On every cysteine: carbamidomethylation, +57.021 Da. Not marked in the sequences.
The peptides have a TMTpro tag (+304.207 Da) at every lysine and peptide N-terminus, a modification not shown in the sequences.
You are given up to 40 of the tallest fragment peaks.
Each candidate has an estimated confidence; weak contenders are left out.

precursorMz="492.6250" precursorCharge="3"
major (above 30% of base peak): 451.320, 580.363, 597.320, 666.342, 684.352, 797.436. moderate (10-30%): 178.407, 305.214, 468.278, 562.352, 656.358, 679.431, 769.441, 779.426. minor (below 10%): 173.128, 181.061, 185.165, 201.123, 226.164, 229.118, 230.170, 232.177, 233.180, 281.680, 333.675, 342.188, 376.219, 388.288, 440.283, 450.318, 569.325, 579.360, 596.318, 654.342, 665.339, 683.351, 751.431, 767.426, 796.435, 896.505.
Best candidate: YESLVEK - very strong, 99%
Modified residues: only the fixed ones | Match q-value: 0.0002 | From protein: Deoxycytidine kinase (DCK, P27707) | Precursor neutral mass: 1474.853 Da | Stretches of unproven order: none
Matched peaks: 684.352 (b3), 580.363 (y2), 451.320 (y1), 666.342 (b3-H2O), 797.436 (b4), 597.320 (b2), 468.278 (b1), 679.431 (y3), 769.441 (a4), 562.352 (y2-H2O), 779.426 (b4-H2O), 656.358 (a3), 305.214 (cleaved tag), 281.680 (y2-H2O++), 201.123 (int(SL)), 226.164 (y1++), 569.325 (a2), 896.505 (b5), 229.118 (int(VE)), 173.128 (int(SL-CO))

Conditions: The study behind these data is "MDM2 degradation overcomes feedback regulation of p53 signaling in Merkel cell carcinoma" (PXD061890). The analysed material came from Homo sapiens. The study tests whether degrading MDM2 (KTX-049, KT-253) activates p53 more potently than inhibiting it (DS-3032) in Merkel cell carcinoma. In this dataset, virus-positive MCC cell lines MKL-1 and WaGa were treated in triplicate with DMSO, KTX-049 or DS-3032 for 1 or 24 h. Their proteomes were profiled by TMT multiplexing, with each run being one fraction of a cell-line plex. Cells lysed in 8 M urea/EPPS, reduced (TCEP), alkylated (iodoacetamide), methanol-chloroform precipitated, trypsin digested, TMT labelled and fractionated; analysed on Orbitrap Fusion Lumos. The peptides result from digestion with trypsin. Run on Orbitrap Fusion Lumos, fragmented with HCD.